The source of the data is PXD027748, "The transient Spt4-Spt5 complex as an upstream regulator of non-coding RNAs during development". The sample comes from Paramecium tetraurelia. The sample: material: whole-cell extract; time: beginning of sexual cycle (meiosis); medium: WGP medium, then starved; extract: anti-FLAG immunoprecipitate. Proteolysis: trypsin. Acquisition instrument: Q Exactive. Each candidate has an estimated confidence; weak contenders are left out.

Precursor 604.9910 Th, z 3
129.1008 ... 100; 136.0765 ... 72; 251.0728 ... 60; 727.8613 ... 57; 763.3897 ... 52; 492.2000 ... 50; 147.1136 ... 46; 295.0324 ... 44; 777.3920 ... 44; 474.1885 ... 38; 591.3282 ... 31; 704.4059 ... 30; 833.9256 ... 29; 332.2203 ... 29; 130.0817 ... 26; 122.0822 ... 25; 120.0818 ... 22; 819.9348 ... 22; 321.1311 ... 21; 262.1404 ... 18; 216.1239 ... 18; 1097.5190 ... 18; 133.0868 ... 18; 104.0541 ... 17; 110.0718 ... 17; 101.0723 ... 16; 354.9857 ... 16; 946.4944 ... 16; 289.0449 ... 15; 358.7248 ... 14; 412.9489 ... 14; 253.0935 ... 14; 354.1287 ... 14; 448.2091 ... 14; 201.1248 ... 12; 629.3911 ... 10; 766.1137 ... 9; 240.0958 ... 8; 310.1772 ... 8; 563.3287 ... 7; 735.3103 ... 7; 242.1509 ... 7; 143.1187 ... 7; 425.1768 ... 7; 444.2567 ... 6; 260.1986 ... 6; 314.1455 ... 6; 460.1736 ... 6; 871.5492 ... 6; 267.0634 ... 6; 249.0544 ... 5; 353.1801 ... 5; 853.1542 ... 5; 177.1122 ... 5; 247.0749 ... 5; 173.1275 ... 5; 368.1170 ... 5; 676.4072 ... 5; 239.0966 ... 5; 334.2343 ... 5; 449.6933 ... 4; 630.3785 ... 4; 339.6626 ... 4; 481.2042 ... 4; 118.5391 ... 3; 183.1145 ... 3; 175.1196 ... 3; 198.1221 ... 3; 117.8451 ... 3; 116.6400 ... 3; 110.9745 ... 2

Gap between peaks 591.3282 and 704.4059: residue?
Gap 113.0777: leucine or isoleucine (L/I), residue mass 113.0841.

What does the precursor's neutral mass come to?
The expression (m/z − 1.00728) × 3 evaluates to 1811.951 Da.

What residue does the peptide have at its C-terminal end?
Lysine, symbol K.

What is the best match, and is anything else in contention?
RISSFLYDDSRNVLK (near certain, 99%)

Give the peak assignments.
120.0818 Imm-F, 129.1008 y1-H2O, 136.0765 Imm-Y, 147.1136 y1, 260.1986 y2, 358.7248 y6++, 444.2567 b4, 563.3287 a5, 591.3282 b5, 704.4059 b6, 727.8613 b12++, 763.3897 y13-H2O++, 777.3920 b13++, 819.9348 y14-H2O++, 833.9256 b14++, 946.4944 y8, 1097.5190 b9

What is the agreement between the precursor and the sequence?
Expected m/z 604.9916; deviation -1.0 ppm.

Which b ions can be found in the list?
b4, b5, b6, b9, b12, b13 and b14.

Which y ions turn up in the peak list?
y1, y2, y6 and y8.

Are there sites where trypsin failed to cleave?
Uncut after R1 and R11; total 2.